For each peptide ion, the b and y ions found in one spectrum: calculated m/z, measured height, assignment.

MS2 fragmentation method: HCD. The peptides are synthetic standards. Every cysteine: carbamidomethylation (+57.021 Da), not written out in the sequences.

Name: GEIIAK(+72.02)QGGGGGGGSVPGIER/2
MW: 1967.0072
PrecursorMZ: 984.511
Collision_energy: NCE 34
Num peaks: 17
175.119 40 y1
187.071 9 b2
300.155 36 b3
304.162 10 y2
413.239 6 b4
484.277 6 b5
571.320 100 y5
670.388 8 y6
814.442 5 y8
871.463 8 y9
928.485 6 y10
1042.528 11 y12
1099.549 23 y13
1156.571 74 y14
1284.629 43 y15
1484.745 26 y16
1555.782 29 y17

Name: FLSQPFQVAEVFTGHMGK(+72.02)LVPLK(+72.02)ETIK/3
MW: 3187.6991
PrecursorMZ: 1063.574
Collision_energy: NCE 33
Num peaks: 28
147.113 10 y1
260.197 6 y2
261.160 75 b2
348.192 13 b3
361.245 15 y3
476.250 5 b4
490.287 13 y4
690.403 12 y5
803.487 3 y6
819.468 2 y13^2
898.503 2 y15^2
900.540 100 y7
972.037 4 y16^2
999.608 17 y8
1021.571 3 y17^2
1112.693 12 y9
1121.611 8 y19^2
1171.145 6 y20^2
1235.175 3 y21^2
1312.809 3 y10
1357.235 5 y23^2
1369.830 20 y11
1465.262 3 b25^2
1500.871 8 y12
1637.929 4 y13
1694.951 7 y14
1795.999 5 y15
1943.067 4 y16

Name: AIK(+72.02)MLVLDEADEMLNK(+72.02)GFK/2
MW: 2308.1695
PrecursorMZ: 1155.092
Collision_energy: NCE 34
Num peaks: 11
147.113 14 y1
185.128 11 b2
351.203 24 y3
385.245 100 b3
516.285 30 b4
551.319 28 y4
629.369 9 b5
665.362 35 y5
778.446 12 y6
1038.529 7 y8
1224.593 9 y10